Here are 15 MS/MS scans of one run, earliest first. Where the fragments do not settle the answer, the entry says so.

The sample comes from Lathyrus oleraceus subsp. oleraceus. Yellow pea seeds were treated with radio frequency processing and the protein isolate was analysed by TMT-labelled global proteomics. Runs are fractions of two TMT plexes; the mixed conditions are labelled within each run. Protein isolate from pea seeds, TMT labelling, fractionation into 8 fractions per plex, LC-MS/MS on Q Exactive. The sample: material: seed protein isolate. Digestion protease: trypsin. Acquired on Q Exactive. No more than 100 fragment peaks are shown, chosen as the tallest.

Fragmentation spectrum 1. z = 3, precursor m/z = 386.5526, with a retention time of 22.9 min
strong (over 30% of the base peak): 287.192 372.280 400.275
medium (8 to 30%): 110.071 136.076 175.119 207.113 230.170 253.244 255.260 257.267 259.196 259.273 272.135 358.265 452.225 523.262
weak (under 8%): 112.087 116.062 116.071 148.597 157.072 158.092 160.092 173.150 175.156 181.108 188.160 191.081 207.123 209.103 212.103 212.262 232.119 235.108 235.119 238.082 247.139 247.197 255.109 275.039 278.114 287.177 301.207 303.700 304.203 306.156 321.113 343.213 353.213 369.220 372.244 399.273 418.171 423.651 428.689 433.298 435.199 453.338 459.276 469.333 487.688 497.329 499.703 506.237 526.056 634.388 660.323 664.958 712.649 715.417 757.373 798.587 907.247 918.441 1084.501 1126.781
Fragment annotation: 110.071 (immonium H); 112.087 (immonium R-NH3); 136.076 (immonium Y); 158.092 (y_1-NH3); 175.119 (y_1); 181.108 (int HA-CO); 207.113 (int AY-CO); 207.123 (int PH-CO); 209.103 (int HA); 230.170 (whole tag); 235.108 (int AY); 235.119 (int PH); 259.196 (a_1); 272.135 (y_2-NH3); 278.114 (int YN); 287.192 (b_1); 306.156 (int PHA); 353.213 (b_5++); 372.280 (a_2); 400.275 (b_2); 435.199 (y_3-NH3); 452.225 (y_3); 469.333 (a_3); 497.329 (b_3); 506.237 (y_4-NH3); 523.262 (y_4); 634.388 (b_4); 660.323 (y_5); 757.373 (y_6)
Call: (tmt)-GLPHAYNR with an M+1 precursor
Confidence: 99%
Backbone bonds with an ion: 6 of 7
Residues the ladder does not order: Y6-N7

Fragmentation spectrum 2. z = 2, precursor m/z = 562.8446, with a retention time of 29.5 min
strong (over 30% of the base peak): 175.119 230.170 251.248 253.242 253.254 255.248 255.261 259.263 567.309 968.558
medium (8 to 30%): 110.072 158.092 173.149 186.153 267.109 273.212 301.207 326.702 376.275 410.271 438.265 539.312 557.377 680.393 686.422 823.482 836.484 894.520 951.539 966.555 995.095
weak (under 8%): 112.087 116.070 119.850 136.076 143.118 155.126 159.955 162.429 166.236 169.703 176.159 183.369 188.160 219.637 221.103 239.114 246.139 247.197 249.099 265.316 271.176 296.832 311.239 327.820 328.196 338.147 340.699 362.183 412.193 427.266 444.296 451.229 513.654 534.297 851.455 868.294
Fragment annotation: 110.072 (immonium H); 112.087 (immonium R-NH3); 158.092 (y_1-NH3); 175.119 (y_1); 230.170 (whole tag); 271.176 (y_2-NH3); 273.212 (a_1); 301.207 (b_1); 328.196 (y_3-NH3); 340.699 (b_4++); 410.271 (a_2); 427.266 (y_4-NH3); 438.265 (b_2); 444.296 (y_4); 539.312 (a_3); 557.377 (y_5); 567.309 (b_3); 680.393 (b_4); 686.422 (y_6); 823.482 (y_7); 836.484 (b_6)
Call: (tmt)-AHEIVGLR with an M+1 precursor
Confidence: 99%
Backbone bonds with an ion: 6 of 7
Residues the ladder does not order: V5-G6

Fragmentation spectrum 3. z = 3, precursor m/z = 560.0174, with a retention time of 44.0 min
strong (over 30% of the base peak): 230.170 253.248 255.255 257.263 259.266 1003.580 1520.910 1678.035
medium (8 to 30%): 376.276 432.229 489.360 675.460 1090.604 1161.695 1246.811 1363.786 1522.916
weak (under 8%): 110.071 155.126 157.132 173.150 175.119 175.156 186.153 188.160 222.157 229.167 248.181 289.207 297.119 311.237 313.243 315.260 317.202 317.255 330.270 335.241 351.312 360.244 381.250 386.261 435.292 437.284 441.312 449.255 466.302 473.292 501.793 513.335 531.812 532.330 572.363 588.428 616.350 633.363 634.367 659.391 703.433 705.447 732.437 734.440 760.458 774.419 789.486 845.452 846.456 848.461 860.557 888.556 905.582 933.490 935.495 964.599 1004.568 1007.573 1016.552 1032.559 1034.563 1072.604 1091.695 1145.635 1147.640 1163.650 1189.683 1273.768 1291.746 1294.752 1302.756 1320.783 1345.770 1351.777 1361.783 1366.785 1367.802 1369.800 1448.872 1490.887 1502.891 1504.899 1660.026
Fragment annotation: 230.170 (whole tag); 289.207 (a_1); 317.202 (b_1); 376.276 (y_1); 432.229 (b_2); 489.360 (y_2); 572.363 (int DK(tmt)V); 588.428 (y_3); 659.391 (int K(tmt)VDS); 675.460 (y_4); 789.486 (b_3); 860.557 (a_4); 888.556 (b_4); 1003.580 (b_5); 1072.604 (b_6-H2O); 1090.604 (b_6); 1161.695 (a_7); 1189.683 (b_7); 1246.811 (y_7); 1302.756 (b_8); 1678.035 (precursor)
Call: (tmt)-SDK(tmt)VDSVLK(tmt)
Confidence: 99%
Backbone bonds with an ion: 8 of 8
Residues the ladder does not order: none

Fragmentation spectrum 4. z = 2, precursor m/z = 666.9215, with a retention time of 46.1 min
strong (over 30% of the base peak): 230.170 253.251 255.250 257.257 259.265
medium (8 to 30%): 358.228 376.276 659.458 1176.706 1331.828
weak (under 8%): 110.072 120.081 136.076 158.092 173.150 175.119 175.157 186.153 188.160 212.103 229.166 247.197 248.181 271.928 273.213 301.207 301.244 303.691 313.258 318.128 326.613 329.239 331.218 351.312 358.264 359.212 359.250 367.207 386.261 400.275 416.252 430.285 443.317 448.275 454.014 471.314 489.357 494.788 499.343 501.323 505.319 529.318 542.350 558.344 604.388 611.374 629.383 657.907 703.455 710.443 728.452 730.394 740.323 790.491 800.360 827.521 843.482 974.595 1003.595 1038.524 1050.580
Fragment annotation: 230.170 (whole tag); 358.228 (b_1); 358.264 (y_1-H2O); 359.250 (y_1-NH3); 376.276 (y_1); 443.317 (a_2); 471.314 (b_2); 505.319 (y_2); 542.350 (b_3); 604.388 (y_3); 611.374 (b_4-H2O); 629.383 (b_4); 657.907 (precursor-NH3++); 703.455 (y_4); 710.443 (b_5-H2O); 728.452 (b_5); 790.491 (y_5); 827.521 (b_6); 1331.828 (precursor)
Call: (tmt)-QLASVVEK(tmt) with an M+1 precursor
Confidence: 90%
Backbone bonds with an ion: 7 of 7
Residues the ladder does not order: none

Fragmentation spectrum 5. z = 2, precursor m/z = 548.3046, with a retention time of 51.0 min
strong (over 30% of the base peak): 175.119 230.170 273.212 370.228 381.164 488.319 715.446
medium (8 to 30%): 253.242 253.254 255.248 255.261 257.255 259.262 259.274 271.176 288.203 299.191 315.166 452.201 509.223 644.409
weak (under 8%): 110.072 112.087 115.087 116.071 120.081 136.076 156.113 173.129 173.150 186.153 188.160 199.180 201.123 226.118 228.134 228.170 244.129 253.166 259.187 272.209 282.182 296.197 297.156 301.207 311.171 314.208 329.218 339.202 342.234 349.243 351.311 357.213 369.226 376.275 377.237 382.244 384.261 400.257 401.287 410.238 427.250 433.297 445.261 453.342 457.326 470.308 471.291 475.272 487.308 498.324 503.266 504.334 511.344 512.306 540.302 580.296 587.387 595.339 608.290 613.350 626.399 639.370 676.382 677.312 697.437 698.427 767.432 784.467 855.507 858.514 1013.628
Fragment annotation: 112.087 (immonium R-NH3); 175.119 (y_1); 226.118 (int GVS-H2O); 228.134 (int AGV); 230.170 (whole tag); 244.129 (int GVS); 271.176 (y_2-NH3); 288.203 (y_2); 296.197 (int SLI-H2O); 314.208 (int SLI); 315.166 (int AGVS); 357.213 (int GVSL); 381.164 (b_1); 384.261 (y_3-NH3); 401.287 (y_3); 452.201 (b_2); 470.308 (y_4-H2O); 471.291 (y_4-NH3); 488.319 (y_4); 509.223 (b_3); 580.296 (a_4); 587.387 (y_5); 608.290 (b_4); 626.399 (y_6-H2O); 644.409 (y_6); 677.312 (b_5-H2O); 697.437 (y_7-H2O); 715.446 (y_7)
Call: [+229.1629]-C[+47.9847]AGVSLIR
Confidence: 40%

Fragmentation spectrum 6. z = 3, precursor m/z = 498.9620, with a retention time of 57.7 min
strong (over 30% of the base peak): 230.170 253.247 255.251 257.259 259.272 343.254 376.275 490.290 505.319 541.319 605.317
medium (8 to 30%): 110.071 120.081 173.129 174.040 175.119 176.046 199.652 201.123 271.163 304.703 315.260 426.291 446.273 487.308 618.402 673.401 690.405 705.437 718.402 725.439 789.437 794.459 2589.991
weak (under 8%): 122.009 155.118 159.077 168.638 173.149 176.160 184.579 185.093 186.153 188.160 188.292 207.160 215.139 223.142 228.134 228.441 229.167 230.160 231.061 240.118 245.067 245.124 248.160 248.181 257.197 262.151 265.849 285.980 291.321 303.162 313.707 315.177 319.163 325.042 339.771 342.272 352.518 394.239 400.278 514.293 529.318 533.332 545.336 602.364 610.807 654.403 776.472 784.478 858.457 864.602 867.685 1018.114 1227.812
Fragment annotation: 230.170 (whole tag); 315.260 (a_1); 343.254 (b_1); 376.275 (y_1); 426.291 (b_2-CH4SO); 487.308 (y_2-H2O); 490.290 (b_2); 505.319 (y_2); 541.319 (b_3-CH4SO); 605.317 (b_3); 618.402 (y_3); 654.403 (b_4-CH4SO); 690.405 (a_4); 705.437 (y_4); 718.402 (b_4); 725.439 (b_5-CH4SO); 776.472 (y_5); 789.437 (b_5); 858.457 (b_6-H2O)
Call: (tmt)-IM(ox)DIASLEK(tmt) with an M+1 precursor
Confidence: 99%
Backbone bonds with an ion: 8 of 8
Residues the ladder does not order: none

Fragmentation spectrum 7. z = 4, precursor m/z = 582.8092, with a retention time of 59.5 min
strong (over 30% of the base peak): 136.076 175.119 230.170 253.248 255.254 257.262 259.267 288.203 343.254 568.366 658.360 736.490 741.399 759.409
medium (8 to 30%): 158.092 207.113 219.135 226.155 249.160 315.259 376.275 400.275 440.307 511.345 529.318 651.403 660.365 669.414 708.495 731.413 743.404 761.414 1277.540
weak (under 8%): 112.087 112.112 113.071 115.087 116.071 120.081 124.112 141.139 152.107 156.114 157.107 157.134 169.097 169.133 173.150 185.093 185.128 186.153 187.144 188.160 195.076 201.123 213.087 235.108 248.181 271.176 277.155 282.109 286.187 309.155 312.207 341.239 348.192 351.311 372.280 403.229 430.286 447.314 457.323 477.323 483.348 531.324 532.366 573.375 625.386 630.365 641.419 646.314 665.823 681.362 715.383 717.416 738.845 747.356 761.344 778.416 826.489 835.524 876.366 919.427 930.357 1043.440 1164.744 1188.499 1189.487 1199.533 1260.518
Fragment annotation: 112.087 (immonium R-NH3); 136.076 (immonium Y); 157.107 (y_1-H2O); 158.092 (y_1-NH3); 175.119 (y_1); 230.170 (whole tag); 271.176 (y_2-NH3); 288.203 (y_2); 309.155 (int PAGT(-h2o)); 315.259 (a_1); 343.254 (b_1); 348.192 (int IAY); 403.229 (y_3); 440.307 (b_2); 483.348 (a_3); 511.345 (b_3); 568.366 (b_4); 646.314 (y_5); 651.403 (b_5); 665.823 (y_11++); 738.845 (y_12-NH3++); 747.356 (y_12++); 761.344 (y_6); 835.524 (b_7); 876.366 (y_7); 1199.533 (y_10-H2O)
Call: (tmt)-LPAGT(-h2o)IAYLANRDDNEDLR
Confidence: 30%

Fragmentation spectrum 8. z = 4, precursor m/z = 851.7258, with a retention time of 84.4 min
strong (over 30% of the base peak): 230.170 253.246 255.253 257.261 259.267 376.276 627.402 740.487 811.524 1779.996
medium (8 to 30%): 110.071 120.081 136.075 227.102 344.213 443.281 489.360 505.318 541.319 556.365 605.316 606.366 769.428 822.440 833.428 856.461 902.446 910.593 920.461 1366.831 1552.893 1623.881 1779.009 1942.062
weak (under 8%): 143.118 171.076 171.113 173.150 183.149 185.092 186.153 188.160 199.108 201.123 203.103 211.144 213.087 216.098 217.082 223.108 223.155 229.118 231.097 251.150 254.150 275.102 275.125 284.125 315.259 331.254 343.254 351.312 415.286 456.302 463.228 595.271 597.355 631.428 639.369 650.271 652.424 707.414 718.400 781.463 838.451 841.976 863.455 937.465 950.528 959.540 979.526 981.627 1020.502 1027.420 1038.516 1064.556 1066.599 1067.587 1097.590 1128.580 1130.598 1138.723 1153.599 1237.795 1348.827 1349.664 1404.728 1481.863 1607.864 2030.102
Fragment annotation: 136.075 (immonium Y); 143.118 (int AV-CO); 171.113 (int AV); 199.108 (int PE-CO); 201.123 (int EV-CO); 203.103 (int TE-CO); 213.087 (int TE-H2O); 227.102 (int PE); 229.118 (int EV); 230.170 (whole tag); 231.097 (int TE); 344.213 (b_1); 376.276 (y_1); 415.286 (a_2); 443.281 (b_2); 489.360 (y_2); 556.365 (b_3); 627.402 (b_4); 652.424 (y_3); 740.487 (b_5); 781.463 (y_4); 811.524 (b_6); 910.593 (b_7); 981.627 (b_8); 1138.723 (y_5); 1237.795 (y_6); 1348.827 (y_7-H2O); 1366.831 (y_7); 1481.863 (y_8); 1552.893 (y_9); 1607.864 (b_13-NH3); 1942.062 (y_12)
Call: (tmt)-NVLAIAVATEYSYPEADEVK(tmt)EYLK(tmt) with an M+1 precursor
Confidence: 99%
Backbone bonds with an ion: 18 of 23
Residues the ladder does not order: T9-S12, Y13-E15

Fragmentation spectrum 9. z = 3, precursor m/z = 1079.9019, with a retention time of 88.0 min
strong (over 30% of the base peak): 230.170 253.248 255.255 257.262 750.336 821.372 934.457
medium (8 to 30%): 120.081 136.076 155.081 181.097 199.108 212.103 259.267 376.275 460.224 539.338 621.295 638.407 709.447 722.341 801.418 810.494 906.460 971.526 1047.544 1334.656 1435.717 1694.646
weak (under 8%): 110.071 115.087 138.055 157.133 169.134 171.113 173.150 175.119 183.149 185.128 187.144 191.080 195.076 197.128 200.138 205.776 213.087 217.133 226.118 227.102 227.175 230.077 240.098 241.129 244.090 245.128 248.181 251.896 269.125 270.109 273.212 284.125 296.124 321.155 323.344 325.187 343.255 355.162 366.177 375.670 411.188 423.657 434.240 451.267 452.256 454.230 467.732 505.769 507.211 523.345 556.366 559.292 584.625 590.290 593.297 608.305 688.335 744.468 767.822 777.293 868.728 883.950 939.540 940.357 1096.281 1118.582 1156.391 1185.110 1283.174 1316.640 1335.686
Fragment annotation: 136.076 (immonium Y); 155.081 (int PG); 157.133 (int AL-CO); 171.113 (int AV); 181.097 (int PT-H2O); 185.128 (int AL); 199.108 (int PT); 212.103 (int PN); 213.087 (int DP); 227.175 (int LI); 230.170 (whole tag); 269.125 (int GPN); 325.187 (int PNL); 343.255 (b_1); 366.177 (int PGPN); 376.275 (y_1); 454.230 (int PNLE); 539.338 (y_2); 593.297 (a_3); 608.305 (int PGPNLE); 621.295 (b_3); 638.407 (y_3); 709.447 (y_4); 722.341 (a_4); 750.336 (b_4); 810.494 (y_5); 821.372 (b_5); 906.460 (a_6); 934.457 (b_6); 939.540 (y_6); 1047.544 (b_7); 1118.582 (b_8); 1316.640 (b_10-H2O); 1334.656 (b_10)
Call: [+229.1629]-LC[+45.9877]EEALIATDPTISSPGPNLETAVYK[+229.1629] with an M+1 precursor
Confidence: 85%

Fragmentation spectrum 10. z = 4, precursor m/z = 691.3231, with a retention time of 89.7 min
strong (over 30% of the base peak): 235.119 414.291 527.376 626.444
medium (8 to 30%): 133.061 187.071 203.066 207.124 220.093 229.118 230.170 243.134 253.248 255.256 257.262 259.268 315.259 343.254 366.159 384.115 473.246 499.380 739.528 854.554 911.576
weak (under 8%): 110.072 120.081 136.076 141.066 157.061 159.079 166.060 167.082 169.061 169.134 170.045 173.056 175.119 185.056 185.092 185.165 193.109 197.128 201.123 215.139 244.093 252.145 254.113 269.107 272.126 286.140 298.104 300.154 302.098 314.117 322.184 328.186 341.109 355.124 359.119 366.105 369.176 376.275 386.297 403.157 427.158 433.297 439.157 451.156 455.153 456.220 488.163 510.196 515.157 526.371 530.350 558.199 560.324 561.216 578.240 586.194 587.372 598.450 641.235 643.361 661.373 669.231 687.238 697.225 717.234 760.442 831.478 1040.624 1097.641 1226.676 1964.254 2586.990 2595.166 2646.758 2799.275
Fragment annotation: 110.072 (immonium H); 133.061 (y_1); 167.082 (int PS-H2O); 169.061 (int GE-H2O); 173.056 (int DG); 185.092 (int PS); 187.071 (int GE); 201.123 (int ID-CO); 203.066 (y_2-NH3); 207.124 (int PH-CO); 215.139 (int EL-CO); 220.093 (y_2); 229.118 (int ID); 230.170 (whole tag); 235.119 (int PH); 243.134 (int EL); 244.093 (int GEG); 254.113 (int PSS-H2O); 269.107 (int HM); 272.126 (int PSS); 286.140 (int IDG); 300.154 (int GEL); 302.098 (int DGE); 315.259 (a_1); 328.186 (int VID); 343.254 (b_1); 359.119 (int DGEG); 366.159 (int PHM); 384.115 (int C[+45.9877]PH); 386.297 (a_2); 414.291 (b_2); 455.153 (int AC[+45.9877]PH); 499.380 (a_3); 515.157 (int C[+45.9877]PHM); 527.376 (b_3); 561.216 (y_6-NH3); 578.240 (y_6); 598.450 (a_4); 626.444 (b_4); 739.528 (b_5); 854.554 (b_6); 911.576 (b_7); 1040.624 (b_8); 1097.641 (b_9); 1226.676 (b_10)
Call: [+229.1629]-IALVIDGEGELEMAC[+45.9877]PHMPSSSSN
Confidence: 90%

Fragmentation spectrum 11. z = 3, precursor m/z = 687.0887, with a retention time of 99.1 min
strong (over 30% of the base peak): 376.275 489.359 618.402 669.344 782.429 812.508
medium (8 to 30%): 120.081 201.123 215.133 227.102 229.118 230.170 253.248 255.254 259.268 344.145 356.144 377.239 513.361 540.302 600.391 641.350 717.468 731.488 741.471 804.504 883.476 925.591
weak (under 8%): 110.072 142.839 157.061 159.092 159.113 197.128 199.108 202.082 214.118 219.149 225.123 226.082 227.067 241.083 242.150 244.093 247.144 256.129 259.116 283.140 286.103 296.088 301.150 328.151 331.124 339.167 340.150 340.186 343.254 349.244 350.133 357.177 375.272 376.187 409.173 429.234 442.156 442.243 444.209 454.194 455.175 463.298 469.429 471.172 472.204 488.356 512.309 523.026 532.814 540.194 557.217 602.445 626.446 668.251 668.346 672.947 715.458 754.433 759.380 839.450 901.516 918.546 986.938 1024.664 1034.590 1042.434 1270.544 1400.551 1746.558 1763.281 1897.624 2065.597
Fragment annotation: 230.170 (whole tag); 343.254 (b_1); 376.275 (y_1); 489.359 (y_2); 513.361 (b_3); 602.445 (y_3); 626.446 (b_4); 731.488 (y_4); 741.471 (b_5); 812.508 (b_6); 925.591 (b_7); 1024.664 (b_8); 1034.590 (y_7)
Call: (tmt)-LGLIDAIVSSEELLK(tmt) with an M+1 precursor
Confidence: 99%
Backbone bonds with an ion: 11 of 14
Residues the ladder does not order: G2-L3, S9-E11

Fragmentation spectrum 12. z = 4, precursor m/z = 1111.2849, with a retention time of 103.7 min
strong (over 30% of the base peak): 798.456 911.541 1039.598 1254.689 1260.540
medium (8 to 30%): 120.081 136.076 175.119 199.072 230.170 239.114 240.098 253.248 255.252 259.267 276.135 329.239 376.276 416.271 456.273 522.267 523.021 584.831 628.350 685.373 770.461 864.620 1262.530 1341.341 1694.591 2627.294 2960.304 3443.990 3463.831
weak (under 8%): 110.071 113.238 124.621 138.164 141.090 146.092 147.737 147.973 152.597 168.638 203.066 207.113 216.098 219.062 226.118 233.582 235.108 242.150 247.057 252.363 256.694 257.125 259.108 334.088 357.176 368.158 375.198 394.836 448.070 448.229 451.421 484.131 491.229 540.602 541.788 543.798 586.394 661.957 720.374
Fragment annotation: 120.081 (immonium F); 136.076 (immonium Y); 175.119 (y_1); 203.066 (int DS); 207.113 (int SF-CO); 216.098 (int QS); 219.062 (int PC[+45.9877]-CO); 230.170 (whole tag); 235.108 (int SF); 242.150 (int LQ); 247.057 (int PC[+45.9877]); 257.125 (int QQ); 276.135 (int FQ); 329.239 (b_1); 334.088 (int PC[+45.9877]S); 375.198 (y_3); 416.271 (b_2); 522.267 (y_4); 628.350 (b_4); 685.373 (b_5); 770.461 (a_6); 798.456 (b_6); 911.541 (b_7); 1039.598 (b_8); 1254.689 (b_10); 1260.540 (y_10)
Call: [+229.1629]-VSPDGLLQQSSTVADSVSFQFADGVTESVPC[+45.9877]SYIEFAER with an M+1 precursor
Confidence: 85%

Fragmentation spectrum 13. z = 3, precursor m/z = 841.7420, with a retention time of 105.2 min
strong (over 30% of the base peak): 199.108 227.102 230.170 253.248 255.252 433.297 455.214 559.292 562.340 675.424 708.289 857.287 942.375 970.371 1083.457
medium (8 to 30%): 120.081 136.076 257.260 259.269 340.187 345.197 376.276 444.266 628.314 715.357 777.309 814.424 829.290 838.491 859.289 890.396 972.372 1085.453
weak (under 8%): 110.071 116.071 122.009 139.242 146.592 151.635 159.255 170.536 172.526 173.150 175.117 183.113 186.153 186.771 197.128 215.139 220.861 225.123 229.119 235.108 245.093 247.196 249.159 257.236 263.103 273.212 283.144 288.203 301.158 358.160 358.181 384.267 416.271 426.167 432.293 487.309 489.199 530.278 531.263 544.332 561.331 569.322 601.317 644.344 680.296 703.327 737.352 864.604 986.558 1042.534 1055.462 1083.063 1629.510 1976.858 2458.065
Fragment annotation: 120.081 (immonium F); 136.076 (immonium Y); 199.108 (int PE-CO); 227.102 (int PE); 229.119 (int LD); 230.170 (whole tag); 235.108 (int DF-CO); 263.103 (int DF); 340.187 (int IPE); 345.197 (b_1); 358.160 (int ELD); 376.276 (y_1); 416.271 (a_2); 426.167 (int DFY); 433.297 (y_2); 444.266 (b_2); 455.214 (int PELD); 544.332 (y_3-H2O); 559.292 (b_3); 562.340 (y_3); 675.424 (y_4); 680.296 (a_4); 708.289 (b_4); 829.290 (a_5); 838.491 (y_5); 857.287 (b_5); 942.375 (a_6); 970.371 (b_6); 1055.462 (a_7); 1083.457 (b_7)
Call: [+229.1629]-DVDC[+45.9877]C[+45.9877]LIPELDFYLEGK[+229.1629] with an M+1 precursor
Confidence: 90%

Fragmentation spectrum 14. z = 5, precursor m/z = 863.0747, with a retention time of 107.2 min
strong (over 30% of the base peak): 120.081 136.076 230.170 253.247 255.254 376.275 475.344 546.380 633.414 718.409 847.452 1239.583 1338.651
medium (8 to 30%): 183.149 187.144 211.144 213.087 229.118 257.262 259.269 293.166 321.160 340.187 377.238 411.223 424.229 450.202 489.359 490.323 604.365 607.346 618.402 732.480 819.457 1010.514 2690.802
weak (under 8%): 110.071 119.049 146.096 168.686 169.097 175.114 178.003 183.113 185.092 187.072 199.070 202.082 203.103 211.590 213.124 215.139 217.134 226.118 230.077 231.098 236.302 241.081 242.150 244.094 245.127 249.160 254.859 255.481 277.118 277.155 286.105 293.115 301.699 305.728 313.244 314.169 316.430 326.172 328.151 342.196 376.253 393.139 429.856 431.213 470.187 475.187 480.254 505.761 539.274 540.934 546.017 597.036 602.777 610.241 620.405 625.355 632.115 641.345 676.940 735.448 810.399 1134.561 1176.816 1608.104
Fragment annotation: 120.081 (immonium F); 136.076 (immonium Y); 183.149 (int PI-CO); 185.092 (int DP-CO); 187.144 (int TI-CO); 202.082 (int ND-CO); 203.103 (int TT); 211.144 (int PI); 213.087 (int DP); 215.139 (int TI); 229.118 (int ID); 230.077 (int ND); 230.170 (whole tag); 231.098 (int ET); 242.150 (int LQ); 244.094 (int NE); 249.160 (int YL-CO); 277.155 (int YL); 293.115 (int EY); 314.169 (int LEA); 326.172 (int IDP); 340.187 (int PLE); 376.275 (y_1); 377.238 (b_1); 393.139 (int YND); 411.223 (int PLEA); 431.213 (int TTID); 475.344 (y_2); 490.323 (b_2); 546.380 (y_3); 604.365 (b_3); 625.355 (int PLEALT); 633.414 (y_4); 718.409 (b_4); 732.480 (y_5); 819.457 (a_5); 847.452 (b_5); 1010.514 (b_6); 1239.583 (b_8); 1338.651 (b_9)
Call: (tmt)-FINNEYNDVYLVTTIDPIPLEALTLQETEVSAVK(tmt) with an M+1 precursor
Confidence: 85%
Backbone bonds with an ion: 13 of 33
Residues the ladder does not order: N7-D8, Y10-E29

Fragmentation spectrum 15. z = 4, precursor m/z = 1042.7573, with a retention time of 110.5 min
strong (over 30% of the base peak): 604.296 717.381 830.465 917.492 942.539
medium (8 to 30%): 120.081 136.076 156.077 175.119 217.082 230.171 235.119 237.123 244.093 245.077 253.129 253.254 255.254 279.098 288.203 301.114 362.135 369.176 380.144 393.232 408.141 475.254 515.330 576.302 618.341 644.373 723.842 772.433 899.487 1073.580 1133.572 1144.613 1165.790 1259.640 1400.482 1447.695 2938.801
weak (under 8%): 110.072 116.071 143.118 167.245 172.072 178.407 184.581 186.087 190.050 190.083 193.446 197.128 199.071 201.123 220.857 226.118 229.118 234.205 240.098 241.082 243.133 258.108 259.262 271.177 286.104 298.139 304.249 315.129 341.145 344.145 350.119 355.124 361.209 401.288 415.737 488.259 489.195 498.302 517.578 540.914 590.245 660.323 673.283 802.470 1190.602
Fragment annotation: 120.081 (immonium F); 136.076 (immonium Y); 175.119 (y_1); 186.087 (int GQ); 199.071 (int TD-H2O); 201.123 (int LS); 217.082 (int TD); 229.118 (int EV); 230.171 (whole tag); 240.098 (int QE-H2O); 243.133 (int EL); 244.093 (int NE); 245.077 (int DE); 258.108 (int QE); 271.177 (y_2-NH3); 279.098 (int YD); 288.203 (y_2); 301.114 (int DGQ); 315.129 (int GQE); 344.145 (int DEV); 361.209 (b_1); 362.135 (int TYD-H2O); 380.144 (int TYD); 401.288 (y_3); 408.141 (int YDE); 475.254 (b_2); 498.302 (y_4-NH3); 515.330 (y_4); 576.302 (a_3); 604.296 (b_3); 644.373 (y_5); 717.381 (b_4); 772.433 (y_6); 802.470 (a_5); 830.465 (b_5); 899.487 (b_6-H2O); 917.492 (b_6); 942.539 (y_8); 1073.580 (y_9); 1133.572 (b_8); 1144.613 (y_10); 1190.602 (b_9); 1259.640 (y_11); 1447.695 (b_11)
Call: (tmt)-MNELLSTDGQELITTYDEVYDTFDAMGLQENLLR with an M+1 precursor
Confidence: 98%
Backbone bonds with an ion: 19 of 33
Residues the ladder does not order: T7-D8, Q10-E11, L12-F23, G27-L28